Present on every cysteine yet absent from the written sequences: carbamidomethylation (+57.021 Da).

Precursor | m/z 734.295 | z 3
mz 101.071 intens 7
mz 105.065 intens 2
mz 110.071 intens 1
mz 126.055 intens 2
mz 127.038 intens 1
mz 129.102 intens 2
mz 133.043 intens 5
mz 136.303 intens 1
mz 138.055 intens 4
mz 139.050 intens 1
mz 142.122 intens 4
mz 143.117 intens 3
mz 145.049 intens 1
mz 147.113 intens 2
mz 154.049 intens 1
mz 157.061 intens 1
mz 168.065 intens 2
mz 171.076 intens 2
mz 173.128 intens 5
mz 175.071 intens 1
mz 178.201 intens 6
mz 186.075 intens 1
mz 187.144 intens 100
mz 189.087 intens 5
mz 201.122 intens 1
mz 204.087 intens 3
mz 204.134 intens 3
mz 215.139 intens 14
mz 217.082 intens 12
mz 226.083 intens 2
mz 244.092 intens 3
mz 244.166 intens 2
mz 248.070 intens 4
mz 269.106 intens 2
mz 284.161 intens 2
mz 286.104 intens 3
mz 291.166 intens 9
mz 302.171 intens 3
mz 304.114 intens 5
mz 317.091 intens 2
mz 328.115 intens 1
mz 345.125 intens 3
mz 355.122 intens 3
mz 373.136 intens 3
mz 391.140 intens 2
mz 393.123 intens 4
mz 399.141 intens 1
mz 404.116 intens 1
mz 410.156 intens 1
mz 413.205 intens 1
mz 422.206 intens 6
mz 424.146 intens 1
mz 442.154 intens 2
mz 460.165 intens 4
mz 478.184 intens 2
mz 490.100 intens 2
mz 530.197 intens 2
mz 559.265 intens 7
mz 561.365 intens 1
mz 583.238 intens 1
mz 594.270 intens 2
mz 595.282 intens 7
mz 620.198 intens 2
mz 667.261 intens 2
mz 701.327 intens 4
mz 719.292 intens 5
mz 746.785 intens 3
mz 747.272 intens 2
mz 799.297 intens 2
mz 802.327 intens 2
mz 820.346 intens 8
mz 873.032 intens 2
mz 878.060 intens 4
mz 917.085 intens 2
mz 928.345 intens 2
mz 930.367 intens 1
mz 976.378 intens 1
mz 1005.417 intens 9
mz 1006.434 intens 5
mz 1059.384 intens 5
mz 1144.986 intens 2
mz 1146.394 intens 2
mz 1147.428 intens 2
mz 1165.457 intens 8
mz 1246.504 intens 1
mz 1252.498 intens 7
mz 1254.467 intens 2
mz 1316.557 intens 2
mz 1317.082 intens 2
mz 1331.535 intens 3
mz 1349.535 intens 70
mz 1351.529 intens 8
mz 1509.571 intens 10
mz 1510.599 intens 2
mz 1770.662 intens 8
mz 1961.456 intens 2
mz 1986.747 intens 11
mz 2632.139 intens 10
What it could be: {"TISESSSCPSCGQTCHMSGK": 0.99}
Calculated monoisotopic mass: 2199.8653 Da | Share of listed intensity explained: 69% | Bond coverage: 15 of 19 | Precursor neutral mass: 2199.863 Da | Order taken from the database: T1-I2, G12-Q13
Interpreted peaks:
  101.071 imm Q
  110.071 imm H
  129.102 y1-H2O
  133.043 imm C(cam)
  147.113 y1
  157.061 int SS-H2O
  173.128 int IS-CO
  175.071 int SS
  187.144 a2
  189.087 int SE-CO
  201.122 int IS
  204.134 y2
  215.139 b2
  217.082 int SE
  248.070 int SC
  269.106 int HM
  284.161 b3-H2O
  286.104 int SES-H2O
  291.166 y3
  302.171 b3
  304.114 int SES
  345.125 int SCP
  399.141 int TCH
  413.205 b4-H2O
  422.206 y4
  559.265 y5
  719.292 y6
  802.327 y7-H2O
  820.346 y7
  1005.417 y9
  1165.457 y10
  1252.498 y11
  1331.535 y12-H2O
  1349.535 y12
  1509.571 y13
  1770.662 y16
  1986.747 y18

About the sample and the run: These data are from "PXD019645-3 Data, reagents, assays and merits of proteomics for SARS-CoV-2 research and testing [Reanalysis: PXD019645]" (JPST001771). Sample details: material: cells. Digestion of the proteins employed trypsin. Spectra from Orbitrap Fusion Lumos.